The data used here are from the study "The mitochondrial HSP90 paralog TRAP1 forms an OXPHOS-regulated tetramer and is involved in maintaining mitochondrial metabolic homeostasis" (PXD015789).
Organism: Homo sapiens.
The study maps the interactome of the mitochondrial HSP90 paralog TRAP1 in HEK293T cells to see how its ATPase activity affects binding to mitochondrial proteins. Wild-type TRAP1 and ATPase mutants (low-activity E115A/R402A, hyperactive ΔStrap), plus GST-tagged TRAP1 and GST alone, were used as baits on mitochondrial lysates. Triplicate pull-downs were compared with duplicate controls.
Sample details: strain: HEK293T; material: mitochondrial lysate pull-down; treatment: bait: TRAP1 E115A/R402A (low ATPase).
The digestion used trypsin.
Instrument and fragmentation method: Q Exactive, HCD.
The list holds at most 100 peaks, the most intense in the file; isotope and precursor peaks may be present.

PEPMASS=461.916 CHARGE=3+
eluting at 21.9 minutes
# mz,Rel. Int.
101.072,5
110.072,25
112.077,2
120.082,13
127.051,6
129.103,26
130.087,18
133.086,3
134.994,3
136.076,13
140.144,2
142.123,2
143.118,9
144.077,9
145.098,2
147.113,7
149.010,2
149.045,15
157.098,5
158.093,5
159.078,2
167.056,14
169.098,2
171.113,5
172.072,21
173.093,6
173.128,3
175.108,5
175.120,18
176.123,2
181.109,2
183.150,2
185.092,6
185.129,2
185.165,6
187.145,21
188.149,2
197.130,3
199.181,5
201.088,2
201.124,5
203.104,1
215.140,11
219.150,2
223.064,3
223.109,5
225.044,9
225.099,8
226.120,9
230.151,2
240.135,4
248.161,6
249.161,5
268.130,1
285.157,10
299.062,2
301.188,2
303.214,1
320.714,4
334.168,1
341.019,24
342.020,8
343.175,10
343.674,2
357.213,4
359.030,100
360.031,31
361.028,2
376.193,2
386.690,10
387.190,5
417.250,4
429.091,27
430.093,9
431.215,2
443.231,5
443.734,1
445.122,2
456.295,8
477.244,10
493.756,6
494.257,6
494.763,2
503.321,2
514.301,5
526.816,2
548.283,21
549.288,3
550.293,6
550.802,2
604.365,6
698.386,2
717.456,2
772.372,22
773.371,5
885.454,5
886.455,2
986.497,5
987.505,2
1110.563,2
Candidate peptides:
#1 NGILTISHATSNR, probability 99%
Modified residues: none
Formula: C57H98N20O20
Explained intensity: 29%
Backbone bonds with an ion: 10 of 12
Identified fragments: 175.120 y1, 376.193 y3, 477.244 y4, 548.283 y5, 343.175 y6++, 772.372 y7, 386.690 y7++, 885.454 y8, 443.231 y8++, 986.497 y9, 493.756 y9++, 550.293 y10++, 172.072 b2, 285.157 b3, 158.093 y1-NH3, 334.168 y6-H2O++, 268.130 b3-NH3, 144.077 a2, 110.072 immonium H, 176.123 y1 M+1, 343.674 y6++ M+1, 387.190 y7++ M+1, 443.734 y8++ M+1, 494.257 y9++ M+1, 494.763 y9++ M+2, 549.288 y5 M+1, 773.371 y7 M+1, 886.455 y8 M+1, 987.505 y9 M+1